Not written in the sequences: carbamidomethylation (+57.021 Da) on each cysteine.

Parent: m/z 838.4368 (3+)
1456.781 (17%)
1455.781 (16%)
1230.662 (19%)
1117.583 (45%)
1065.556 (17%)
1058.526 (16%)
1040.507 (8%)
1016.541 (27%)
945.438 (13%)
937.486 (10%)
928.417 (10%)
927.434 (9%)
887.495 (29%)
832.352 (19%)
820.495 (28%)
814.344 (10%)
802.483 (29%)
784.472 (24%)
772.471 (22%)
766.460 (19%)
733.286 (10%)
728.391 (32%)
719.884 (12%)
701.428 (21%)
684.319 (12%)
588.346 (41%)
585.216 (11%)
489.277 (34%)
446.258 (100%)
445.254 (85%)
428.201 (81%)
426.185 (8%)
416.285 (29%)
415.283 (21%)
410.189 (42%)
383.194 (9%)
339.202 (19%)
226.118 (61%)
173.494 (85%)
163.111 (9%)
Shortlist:
* QSGVDDMVLLPQITEDAIVSNLR, near certain
PTMs: none; Formula: C107H181N29O38S; Precursor mass error: +1.7 ppm; Protein match: Myosin IF (Myo1f, Q8CG29); Location: 16-38
Peak annotations:
1456.781 (17%) <y13+ isotope>
1455.781 (16%) <y13+>
1230.662 (19%) <y11+>
1117.583 (45%) <y10+>
1065.556 (17%) <n/a>
1058.526 (16%) <b10+>
1040.507 (8%) <b10-H2O+>
1016.541 (27%) <y9+>
945.438 (13%) <b9+>
937.486 (10%) <n/a>
928.417 (10%) <b9-NH3+>
927.434 (9%) <b9-H2O+>
887.495 (29%) <y8+>
832.352 (19%) <b8+>
820.495 (28%) <n/a>
814.344 (10%) <b8-H2O+>
802.483 (29%) <n/a>
784.472 (24%) <n/a>
772.471 (22%) <y7+>
766.460 (19%) <n/a>
733.286 (10%) <b7+>
728.391 (32%) <y13++>
719.884 (12%) <y13-NH3++>
701.428 (21%) <y6+>
684.319 (12%) <internal PQITED>
588.346 (41%) <y5+>
585.216 (11%) <b6-NH3+>
489.277 (34%) <y4+>
446.258 (100%) <n/a>
445.254 (85%) <n/a>
428.201 (81%) <n/a>
426.185 (8%) <n/a>
416.285 (29%) <n/a>
415.283 (21%) <n/a>
410.189 (42%) <n/a>
383.194 (9%) <n/a>
339.202 (19%) <internal LPQ>
226.118 (61%) <n/a>
173.494 (85%) <n/a>
163.111 (9%) <n/a>

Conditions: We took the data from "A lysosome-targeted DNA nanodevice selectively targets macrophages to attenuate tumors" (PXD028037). Source organism: Mus musculus. enzyme=trypsin. The spectra come from Orbitrap Fusion Lumos, and fragmentation was by HCD.